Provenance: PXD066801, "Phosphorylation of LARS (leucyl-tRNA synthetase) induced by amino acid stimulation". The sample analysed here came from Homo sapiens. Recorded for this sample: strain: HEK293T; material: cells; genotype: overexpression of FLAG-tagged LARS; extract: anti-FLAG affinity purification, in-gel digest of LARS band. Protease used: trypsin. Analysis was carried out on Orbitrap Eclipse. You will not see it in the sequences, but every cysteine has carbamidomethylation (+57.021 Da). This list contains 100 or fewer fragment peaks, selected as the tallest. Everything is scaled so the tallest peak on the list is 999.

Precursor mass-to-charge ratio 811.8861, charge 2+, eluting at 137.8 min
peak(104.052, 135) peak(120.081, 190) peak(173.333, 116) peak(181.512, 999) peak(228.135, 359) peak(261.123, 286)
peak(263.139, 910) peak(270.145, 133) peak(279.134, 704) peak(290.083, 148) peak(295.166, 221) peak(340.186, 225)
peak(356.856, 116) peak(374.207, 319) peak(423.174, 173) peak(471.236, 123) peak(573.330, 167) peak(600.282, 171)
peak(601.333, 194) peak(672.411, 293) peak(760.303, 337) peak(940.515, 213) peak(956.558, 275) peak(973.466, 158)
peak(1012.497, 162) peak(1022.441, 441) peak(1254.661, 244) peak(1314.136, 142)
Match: VQPYLPELMECML (0.90)
Modified residues: only the fixed ones | Theoretical neutral mass: 1621.7554 Da | Mass error: +1.4 ppm | Backbone bonds with an ion: 5 of 12 | Protein match: Importin-4 (IPO4, Q8TEX9) | Residues: 473-485 | Taxon: Homo sapiens | Neutral mass: 1621.758 Da | Stretches of unproven order: V1-Q2, P3-L5, P6-L8, M9-E10, M12-L13
Interpreted peaks:
263.139,y2
423.174,y3
1022.441,y8
228.135,b2
601.333,b5
940.515,b8
340.186,int LPE
374.207,int PYL
760.303,int PELMEC
104.052,imm. M